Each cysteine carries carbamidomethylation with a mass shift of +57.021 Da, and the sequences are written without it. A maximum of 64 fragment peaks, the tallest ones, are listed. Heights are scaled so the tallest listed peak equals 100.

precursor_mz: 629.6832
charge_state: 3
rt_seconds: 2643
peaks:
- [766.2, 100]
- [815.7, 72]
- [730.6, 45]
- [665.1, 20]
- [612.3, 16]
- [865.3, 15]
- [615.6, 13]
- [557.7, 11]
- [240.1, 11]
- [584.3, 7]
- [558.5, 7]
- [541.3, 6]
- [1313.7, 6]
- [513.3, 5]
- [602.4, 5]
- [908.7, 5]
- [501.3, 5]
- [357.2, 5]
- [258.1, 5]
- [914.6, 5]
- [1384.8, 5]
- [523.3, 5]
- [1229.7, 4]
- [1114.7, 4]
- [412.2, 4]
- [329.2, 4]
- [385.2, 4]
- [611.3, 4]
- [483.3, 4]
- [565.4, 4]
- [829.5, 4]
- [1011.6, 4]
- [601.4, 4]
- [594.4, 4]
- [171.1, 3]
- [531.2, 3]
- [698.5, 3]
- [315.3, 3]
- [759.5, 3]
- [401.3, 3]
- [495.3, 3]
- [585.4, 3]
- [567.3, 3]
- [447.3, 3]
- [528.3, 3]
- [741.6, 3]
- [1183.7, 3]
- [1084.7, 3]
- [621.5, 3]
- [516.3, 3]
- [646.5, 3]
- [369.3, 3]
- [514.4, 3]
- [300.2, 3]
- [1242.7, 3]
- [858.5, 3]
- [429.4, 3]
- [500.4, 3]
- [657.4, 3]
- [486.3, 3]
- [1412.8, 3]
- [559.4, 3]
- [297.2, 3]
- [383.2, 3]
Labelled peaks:
240.1 → b3-H2O
258.1 → b3
357.2 → b4
429.4 → y5-H2O
447.3 → y5
541.3 → b6-H2O
557.7 → y11^2+
615.6 → y12^2+
665.1 → y13^2+
730.6 → y14^2+
766.2 → y15^2+
815.7 → y16^2+
829.5 → y8
865.3 → y17^2+
908.7 → y18^2+
1114.7 → y11
1229.7 → y12
Interpretation: ASVVAMVDGLDRLLSAAAK [very high]
Monoisotopic mass: 1886.0295 Da | Mass error: -0.9 ppm | Share of listed intensity explained: 64% | Bond coverage: 10 of 18

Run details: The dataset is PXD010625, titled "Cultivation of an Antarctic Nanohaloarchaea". Sample details: run type: fraction series; organism: Candidatus Nanohaloarchaeum antarcticus with Halorubrum lacusprofundi (enrichment co-culture); material: cells (whole cell protein extract); extract: SDS-PAGE gel slice, in-gel trypsin digest; fraction: gel slice 52-95 kDa. The proteins had been digested by trypsin. Acquired on Orbitrap Fusion Lumos. Fragment m/z values are accurate only to about 0.5.